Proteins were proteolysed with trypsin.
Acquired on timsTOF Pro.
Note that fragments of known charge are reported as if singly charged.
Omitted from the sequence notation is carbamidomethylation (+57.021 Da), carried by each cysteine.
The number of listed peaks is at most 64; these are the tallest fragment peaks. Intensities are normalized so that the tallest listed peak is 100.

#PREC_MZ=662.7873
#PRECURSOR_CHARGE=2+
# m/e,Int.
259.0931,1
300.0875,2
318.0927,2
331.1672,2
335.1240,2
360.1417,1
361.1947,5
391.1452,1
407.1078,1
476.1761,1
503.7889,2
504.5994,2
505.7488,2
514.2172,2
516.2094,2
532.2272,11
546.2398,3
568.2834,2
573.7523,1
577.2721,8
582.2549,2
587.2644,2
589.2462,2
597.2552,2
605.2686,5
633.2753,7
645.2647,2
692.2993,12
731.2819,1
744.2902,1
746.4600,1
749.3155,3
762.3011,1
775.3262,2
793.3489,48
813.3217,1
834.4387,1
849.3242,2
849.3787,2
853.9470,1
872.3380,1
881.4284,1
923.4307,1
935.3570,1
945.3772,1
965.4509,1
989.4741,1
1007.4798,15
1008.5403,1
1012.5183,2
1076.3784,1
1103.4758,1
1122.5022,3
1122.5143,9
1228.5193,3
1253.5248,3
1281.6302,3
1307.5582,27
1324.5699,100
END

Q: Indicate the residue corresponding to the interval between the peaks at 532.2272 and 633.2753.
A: The observed gap, 101.0481, agrees with the residue mass of threonine (T), 101.0477.

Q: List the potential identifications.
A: DSDK[hydroxyisobutyryl]TDTDWR (confidence 90%)

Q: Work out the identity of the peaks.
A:
300.0875	b3-H2O
318.0927	b3
361.1947	y2
514.2172	b4-H2O
532.2272	b4
546.2398	internal DK[hydroxyisobutyryl]TD
577.2721	y4
605.2686	y9²⁺
633.2753	b5
692.2993	y5
731.2819	b6-NH3
775.3262	y6-H2O
793.3489	y6
989.4741	y7-H2O
1007.4798	y7
1122.5022	y8
1324.5699	p

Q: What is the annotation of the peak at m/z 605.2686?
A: m/z 605.2686 represents y9²⁺, namely the last 9 residues (SDKTDTDWR), charge 2+.

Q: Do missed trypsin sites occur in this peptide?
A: None.

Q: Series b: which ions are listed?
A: b3, b4 and b5.

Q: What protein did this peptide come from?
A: Eukaryotic translation initiation factor 4B (Eif4b, Q8BGD9), residues 191 to 200.